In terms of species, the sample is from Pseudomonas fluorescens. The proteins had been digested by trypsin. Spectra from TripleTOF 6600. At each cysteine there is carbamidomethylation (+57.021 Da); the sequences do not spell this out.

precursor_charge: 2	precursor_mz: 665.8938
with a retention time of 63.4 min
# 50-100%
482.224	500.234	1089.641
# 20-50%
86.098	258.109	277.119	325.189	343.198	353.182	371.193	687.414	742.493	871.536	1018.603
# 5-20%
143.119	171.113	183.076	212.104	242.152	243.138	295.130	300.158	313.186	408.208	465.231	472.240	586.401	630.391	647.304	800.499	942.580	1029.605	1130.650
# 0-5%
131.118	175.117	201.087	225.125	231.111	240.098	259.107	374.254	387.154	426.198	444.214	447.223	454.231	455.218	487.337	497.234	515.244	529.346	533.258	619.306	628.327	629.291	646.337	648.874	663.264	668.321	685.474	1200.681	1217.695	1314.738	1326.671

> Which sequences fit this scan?
LQAFEGVVIAKR (prob. 99%)

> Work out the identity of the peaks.
1089.641 = y10, 871.536 = y8, 1018.603 = y9, 742.493 = y7, 86.098 = L/I immonium, 242.152 = b2, 586.401 = y5, 313.186 = b3, 487.337 = y4, 1200.681 = y11-17, 629.291 = b6-17, 225.125 = b2-17, 175.117 = y1, 685.474 = y6, 1217.695 = y11, 374.254 = y3

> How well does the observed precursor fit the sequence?
The error is -2.9 ppm, given a calculated m/z of 665.8957.